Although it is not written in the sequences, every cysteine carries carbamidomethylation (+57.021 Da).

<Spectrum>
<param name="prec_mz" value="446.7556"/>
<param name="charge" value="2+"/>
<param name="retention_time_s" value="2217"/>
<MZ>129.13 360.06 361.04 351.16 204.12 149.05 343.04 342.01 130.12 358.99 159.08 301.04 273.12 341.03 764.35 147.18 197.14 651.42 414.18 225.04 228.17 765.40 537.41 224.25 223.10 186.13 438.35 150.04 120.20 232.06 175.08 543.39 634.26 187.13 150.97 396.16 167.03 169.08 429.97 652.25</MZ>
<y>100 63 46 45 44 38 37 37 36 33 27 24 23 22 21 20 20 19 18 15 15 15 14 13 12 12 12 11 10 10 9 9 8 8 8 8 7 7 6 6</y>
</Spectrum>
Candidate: KLNWFGK
Probability correct: 0.99
Formula: C44H65N11O9
Error: -0.0 ppm
Explained intensity: 40%
Bonds covered: 6 of 6
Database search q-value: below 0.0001
Protein's organism: Mycolicibacterium smegmatis
Neutral mass: 891.497 Da
Ions assigned: 120.20 = Imm-F, 129.13 = y1-H2O, 147.18 = y1, 159.08 = Imm-W, 186.13 = y2-H2O, 204.12 = y2, 224.25 = b2-H2O, 225.04 = b2-NH3, 351.16 = y3, 537.41 = y4, 634.26 = y5-NH3, 651.42 = y5, 652.25 = y5 isotope, 764.35 = y6

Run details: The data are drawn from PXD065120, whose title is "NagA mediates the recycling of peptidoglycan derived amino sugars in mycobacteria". Sample origin: Mycolicibacterium smegmatis. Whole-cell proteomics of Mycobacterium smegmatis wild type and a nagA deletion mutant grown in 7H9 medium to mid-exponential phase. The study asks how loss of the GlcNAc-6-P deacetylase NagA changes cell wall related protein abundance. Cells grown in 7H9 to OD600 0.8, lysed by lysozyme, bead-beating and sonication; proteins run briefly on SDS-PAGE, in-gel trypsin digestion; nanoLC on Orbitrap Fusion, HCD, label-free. Sample conditions: material: whole cells; medium: Middlebrook 7H9; time: mid-exponential phase (OD600 0.8); genotype: nagA deletion mutant. The digesting enzyme was trypsin. Instrument | Orbitrap Fusion. Fragment masses are of low resolution, good to about 0.5 m/z.